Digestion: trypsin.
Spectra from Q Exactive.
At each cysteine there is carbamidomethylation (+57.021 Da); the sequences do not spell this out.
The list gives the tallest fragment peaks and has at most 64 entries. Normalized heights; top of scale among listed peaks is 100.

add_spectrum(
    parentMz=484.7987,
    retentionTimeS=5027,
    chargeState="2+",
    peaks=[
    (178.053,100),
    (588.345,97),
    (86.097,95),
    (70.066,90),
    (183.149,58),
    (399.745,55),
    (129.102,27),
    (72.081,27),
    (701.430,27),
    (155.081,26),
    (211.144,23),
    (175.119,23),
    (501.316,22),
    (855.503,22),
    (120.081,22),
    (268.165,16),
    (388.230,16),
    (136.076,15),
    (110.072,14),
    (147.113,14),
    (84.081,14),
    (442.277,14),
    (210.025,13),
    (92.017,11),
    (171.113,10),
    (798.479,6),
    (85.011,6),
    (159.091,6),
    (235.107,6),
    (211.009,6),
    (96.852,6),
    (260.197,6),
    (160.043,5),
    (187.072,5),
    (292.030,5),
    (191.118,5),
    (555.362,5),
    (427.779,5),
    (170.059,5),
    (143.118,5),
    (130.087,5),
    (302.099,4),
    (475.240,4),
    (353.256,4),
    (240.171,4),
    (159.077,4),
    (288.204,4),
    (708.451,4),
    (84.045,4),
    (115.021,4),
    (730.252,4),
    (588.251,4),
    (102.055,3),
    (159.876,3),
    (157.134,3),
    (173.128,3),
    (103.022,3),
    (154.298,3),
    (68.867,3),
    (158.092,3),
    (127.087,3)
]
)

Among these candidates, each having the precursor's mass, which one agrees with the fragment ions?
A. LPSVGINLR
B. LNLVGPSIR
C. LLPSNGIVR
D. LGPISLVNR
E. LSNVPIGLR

D.

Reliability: confident, 99%
Labelled peaks:
175.12,y1
388.23,y3
501.32,y4
588.35,y5
701.43,y6
798.48,y7
399.75,y7^2
855.50,y8
171.11,b2
268.17,b3
158.09,y1-NH3
143.12,a2
240.17,a3
127.09,int(GP-CO)
155.08,int(GP)
183.15,int(PI-CO)
211.14,int(PI)
70.07,immonium P
72.08,immonium V
86.10,immonium L/I